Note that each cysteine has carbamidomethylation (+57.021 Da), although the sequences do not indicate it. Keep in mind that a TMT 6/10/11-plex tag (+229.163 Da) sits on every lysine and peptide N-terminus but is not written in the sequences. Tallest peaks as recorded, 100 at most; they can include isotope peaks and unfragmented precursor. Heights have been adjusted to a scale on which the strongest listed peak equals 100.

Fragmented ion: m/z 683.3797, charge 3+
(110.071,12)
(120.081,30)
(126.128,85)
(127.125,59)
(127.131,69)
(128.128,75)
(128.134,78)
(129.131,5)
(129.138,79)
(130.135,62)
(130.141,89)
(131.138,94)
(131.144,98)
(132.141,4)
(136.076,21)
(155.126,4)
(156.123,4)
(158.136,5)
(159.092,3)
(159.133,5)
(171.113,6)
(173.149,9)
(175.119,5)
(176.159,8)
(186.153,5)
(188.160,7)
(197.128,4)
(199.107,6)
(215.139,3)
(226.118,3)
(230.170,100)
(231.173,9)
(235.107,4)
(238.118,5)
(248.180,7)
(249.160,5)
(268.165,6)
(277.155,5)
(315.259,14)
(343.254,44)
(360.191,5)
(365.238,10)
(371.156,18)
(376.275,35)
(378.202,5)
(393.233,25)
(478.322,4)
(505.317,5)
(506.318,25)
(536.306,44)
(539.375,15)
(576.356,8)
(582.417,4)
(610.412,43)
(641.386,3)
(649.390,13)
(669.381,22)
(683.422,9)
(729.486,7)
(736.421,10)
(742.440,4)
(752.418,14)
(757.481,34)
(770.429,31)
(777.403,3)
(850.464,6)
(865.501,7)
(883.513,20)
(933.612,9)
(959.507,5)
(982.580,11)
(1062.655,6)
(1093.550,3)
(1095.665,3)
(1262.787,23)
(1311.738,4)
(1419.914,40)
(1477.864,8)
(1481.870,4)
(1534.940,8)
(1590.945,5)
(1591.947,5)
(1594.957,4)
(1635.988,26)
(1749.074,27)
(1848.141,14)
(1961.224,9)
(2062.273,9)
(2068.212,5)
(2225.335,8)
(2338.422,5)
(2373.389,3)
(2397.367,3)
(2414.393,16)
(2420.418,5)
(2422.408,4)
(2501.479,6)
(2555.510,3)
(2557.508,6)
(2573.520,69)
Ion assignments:
m/z 376.28: y(1) +K
m/z 536.31: y(2) +C
m/z 649.39: y(3) +L
m/z 736.42: y(4) +S
m/z 850.46: y(5) +N
m/z 1093.55: y(8) +GDA
m/z 343.25: b(1) +I
m/z 539.38: b(3) +PV
m/z 610.41: b(4) +A
m/z 757.48: b(5) +F
m/z 315.26: a(1)
m/z 582.42: a(4)
m/z 729.49: a(5)
m/z 268.17: internal PVA
m/z 371.16: internal PTGD
m/z 120.08: imm. F
m/z 230.17: cleaved tag
m/z 126.13: reporter
m/z 127.13: reporter
m/z 127.13: reporter
m/z 128.13: reporter
m/z 128.13: reporter
m/z 129.13: reporter
m/z 129.14: reporter
m/z 130.14: reporter
m/z 130.14: reporter
m/z 131.14: reporter
m/z 131.14: reporter
m/z 132.14: reporter 13C
m/z 231.17: cleaved tag 13C
Possible sequences:
#1 IPVAFPTGDANSLCK [very high]
PTMs: only the fixed ones
Theoretical neutral mass: 2047.1178 Da
Precursor error: -0.3 ppm
Matched intensity: 64%
Bond coverage: 10 of 14
From protein: DmX-like protein 1 (DMXL1, Q9Y485)
Location: 530-544

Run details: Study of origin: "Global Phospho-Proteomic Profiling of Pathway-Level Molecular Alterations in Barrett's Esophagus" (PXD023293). In terms of species, the sample is from Homo sapiens. The protease used was trypsin. Analysis was carried out on Q Exactive HF-X. Fragment peaks have been charge-reduced to 1+ wherever their charge could be determined.